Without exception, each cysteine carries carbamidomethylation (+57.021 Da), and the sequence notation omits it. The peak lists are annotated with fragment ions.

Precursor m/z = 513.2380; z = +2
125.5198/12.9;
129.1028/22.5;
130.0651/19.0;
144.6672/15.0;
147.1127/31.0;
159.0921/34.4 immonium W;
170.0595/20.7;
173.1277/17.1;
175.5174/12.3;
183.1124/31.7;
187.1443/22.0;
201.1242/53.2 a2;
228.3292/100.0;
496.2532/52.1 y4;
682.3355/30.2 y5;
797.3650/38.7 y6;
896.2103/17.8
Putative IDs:
1. EVDWGYTR - 90%
Share of listed intensity explained: 39%
Backbone bonds with an ion: 3 of 7
From protein: Outer membrane cobalamin receptor protein (NCTC10529_01356, A0AAX2J408)
Measured neutral mass: 1024.461 Da

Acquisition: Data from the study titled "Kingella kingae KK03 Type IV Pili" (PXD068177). Origin (species): Kingella kingae PYKK081. Digestion of the proteins employed trypsin. Mass spectrometer: Orbitrap Exploris 480.